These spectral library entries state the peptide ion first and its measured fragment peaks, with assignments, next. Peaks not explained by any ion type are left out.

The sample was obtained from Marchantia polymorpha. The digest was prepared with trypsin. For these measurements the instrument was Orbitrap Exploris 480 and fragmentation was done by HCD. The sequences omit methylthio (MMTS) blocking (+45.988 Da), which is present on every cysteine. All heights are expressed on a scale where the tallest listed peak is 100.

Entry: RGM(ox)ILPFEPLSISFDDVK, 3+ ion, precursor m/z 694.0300
(120.081,16) immonium F
(129.102,33) y(1)-H2O
(147.112,23) y(1)
(173.128,24) LS-CO internal
(183.149,37) LP-CO internal
(201.123,17) LS internal
(211.144,25) LP internal
(217.133,23) PF-CO internal
(245.129,18) PF internal
(246.181,23) y(2)
(263.104,9) FD internal
(280.167,17) PLS-H2O internal
(294.170,29) b(5)^2+
(298.176,18) PLS internal
(342.696,19) b(6)^2+
(361.209,8) y(3)
(374.170,30) PFE internal
(465.162,16) SFDD internal
(474.248,29) b(4)
(476.234,13) y(4)
(523.333,14) b(5)-CH4SO
(559.337,16) a(5)
(587.333,75) b(5)
(623.306,9) y(5)
(710.335,47) y(6)
(823.413,10) y(7)
(831.451,27) b(7)
(896.495,60) b(8)-CH4SO
(910.450,43) y(8)
(932.504,14) a(8)
(960.497,100) b(8)
(1023.534,20) y(9)
(1120.590,41) y(10)
Assignment confidence: firm

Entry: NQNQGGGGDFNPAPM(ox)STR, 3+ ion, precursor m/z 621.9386
(120.081,97) immonium F
(141.102,15) PA-CO internal
(169.097,13) PA internal
(175.119,11) y(1)
(186.087,4) QG internal
(226.082,13) b(2)-NH3
(243.108,34) b(2)
(262.118,12) FN internal
(272.148,9) y(5)-CH4SO^2+
(300.129,4) NQG internal
(304.147,37) y(5)^2+
(339.666,6) y(6)^2+
(340.126,6) b(3)-NH3
(357.151,12) b(3)
(363.198,5) y(3)
(371.167,4) QNQ internal
(388.191,20) y(7)^2+
(428.186,5) QNQG internal
(485.209,12) b(4)
(542.231,5) b(5)
(543.288,78) y(5)-CH4SO
(582.226,5) b(6)-NH3
(607.286,100) y(5)
(614.327,10) y(6)-CH4SO
(678.323,14) y(6)
(711.378,80) y(7)-CH4SO
(775.375,78) y(7)
(811.296,11) b(9)-NH3
(825.421,6) y(8)-CH4SO
(828.322,22) b(9)
(889.416,5) y(8)
(958.365,5) b(10)-NH3
(975.389,5) b(10)
(1072.416,5) b(11)-NH3
(1089.432,9) b(11)
Assignment confidence: firm

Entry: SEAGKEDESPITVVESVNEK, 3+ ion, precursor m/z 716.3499
(129.102,22) y(1)-H2O
(130.086,10) y(1)-NH3
(147.113,11) y(1)
(171.149,8) VV-CO internal
(173.128,26) TV-CO internal
(183.149,29) PI-CO internal
(189.087,36) a(2)
(199.144,8) VV internal
(201.123,25) TV internal
(211.144,12) PI internal
(215.139,10) IT internal
(217.082,59) b(2)
(229.118,12) VE internal
(244.093,9) NE internal
(245.076,7) ED internal
(276.155,9) y(2)
(294.181,40) PIT-H2O internal
(312.192,12) PIT internal
(373.170,16) y(3)-NH3
(390.197,34) y(3)
(430.194,7) GKED internal
(467.193,12) b(9)^2+
(473.235,8) b(5)
(489.266,14) y(4)
(506.713,11) b(10)-H2O^2+
(515.720,24) b(10)^2+
(576.298,45) y(5)
(613.778,20) b(12)-H2O^2+
(622.786,13) b(12)^2+
(687.331,11) y(6)-H2O
(699.296,12) b(7)-H2O
(705.340,70) y(6)
(804.409,100) y(7)
(846.347,12) b(8)
(903.478,39) y(8)
(915.366,42) b(9)-H2O
(933.377,71) b(9)
(1004.526,61) y(9)
(1117.615,9) y(10)
(1143.515,13) b(11)
(1226.552,16) b(12)-H2O
Assignment confidence: firm